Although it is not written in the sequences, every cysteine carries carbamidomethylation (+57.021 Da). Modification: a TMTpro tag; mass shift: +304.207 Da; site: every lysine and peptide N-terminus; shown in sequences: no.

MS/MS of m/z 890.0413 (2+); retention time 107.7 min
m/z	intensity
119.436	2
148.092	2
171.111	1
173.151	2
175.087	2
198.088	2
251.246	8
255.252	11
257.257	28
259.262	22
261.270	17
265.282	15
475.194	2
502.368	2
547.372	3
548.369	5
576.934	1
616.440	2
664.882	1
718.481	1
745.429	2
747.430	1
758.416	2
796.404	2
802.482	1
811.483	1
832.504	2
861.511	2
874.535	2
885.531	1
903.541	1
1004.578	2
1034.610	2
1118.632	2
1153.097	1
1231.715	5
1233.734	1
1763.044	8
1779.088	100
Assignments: y2 at 548.369; y7 at 1034.610; b5 at 832.504; b6 at 903.541; b8 at 1118.632; b9 at 1231.715; b6-18 at 885.531
What it could be:
- VIVESATNIPK | 0.90
Formula: C68[13C]14H141N15[15N]4O23
Calculated mass: 1778.0799 Da
Error: -6.6 ppm
Backbone bonds with an ion: 5 of 10
Measured neutral mass: 1778.068 Da
Order not fixed by the main ion series: V1-E4, T7-N8, P10-K11

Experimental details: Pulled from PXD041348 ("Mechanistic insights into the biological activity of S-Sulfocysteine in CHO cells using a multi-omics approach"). Sampled organism(s): Cricetulus griseus. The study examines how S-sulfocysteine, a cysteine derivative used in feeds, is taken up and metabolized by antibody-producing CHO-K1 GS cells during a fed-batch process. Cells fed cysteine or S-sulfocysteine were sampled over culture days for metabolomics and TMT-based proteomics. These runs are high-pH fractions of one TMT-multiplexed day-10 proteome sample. Digestion: trypsin. Acquisition instrument: timsTOF Pro.